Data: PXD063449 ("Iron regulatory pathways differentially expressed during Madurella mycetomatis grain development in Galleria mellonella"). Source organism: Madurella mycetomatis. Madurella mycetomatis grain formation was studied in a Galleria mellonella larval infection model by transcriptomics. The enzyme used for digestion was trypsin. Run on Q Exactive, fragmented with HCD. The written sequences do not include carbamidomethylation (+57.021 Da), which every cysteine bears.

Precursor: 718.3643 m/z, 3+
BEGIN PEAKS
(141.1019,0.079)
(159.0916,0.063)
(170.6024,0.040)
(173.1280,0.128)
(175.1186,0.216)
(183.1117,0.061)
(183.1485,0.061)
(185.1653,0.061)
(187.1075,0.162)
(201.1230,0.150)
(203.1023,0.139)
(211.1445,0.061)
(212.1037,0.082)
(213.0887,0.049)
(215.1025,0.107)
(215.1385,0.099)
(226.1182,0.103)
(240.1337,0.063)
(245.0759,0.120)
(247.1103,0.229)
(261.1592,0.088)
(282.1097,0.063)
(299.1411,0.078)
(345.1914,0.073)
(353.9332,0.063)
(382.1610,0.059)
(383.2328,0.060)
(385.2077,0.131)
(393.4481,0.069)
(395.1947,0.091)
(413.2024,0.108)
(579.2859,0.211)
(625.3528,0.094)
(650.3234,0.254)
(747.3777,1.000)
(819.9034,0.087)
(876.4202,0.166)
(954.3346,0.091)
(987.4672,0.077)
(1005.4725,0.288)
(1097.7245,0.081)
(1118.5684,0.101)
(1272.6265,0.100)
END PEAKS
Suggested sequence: ETSLLVSGFTIEEPAGFAER, probability 0.90
Calculated mass: 2152.0688 Da | Precursor error: +1.0 ppm | Intensity explained: 60% | Bonds covered: 6 of 19 | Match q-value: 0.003 | Protein's organism: Madurella mycetomatis | Neutral mass: 2152.071 Da
Fragment matches: {"y7": 747.38, "y9": 1005.47, "y6": 650.32, "y1": 175.12, "y5": 579.29, "y8": 876.42, "internal-VS": 187.11, "internal-SL": 201.12, "a2": 203.10, "internal-SL-CO": 173.13, "b4-H2O": 413.20, "internal-PAG": 226.12, "internal-TI": 215.14, "b6-H2O": 625.35, "y9-H2O": 987.47, "internal-SL-H2O": 183.11, "b2-H2O": 213.09}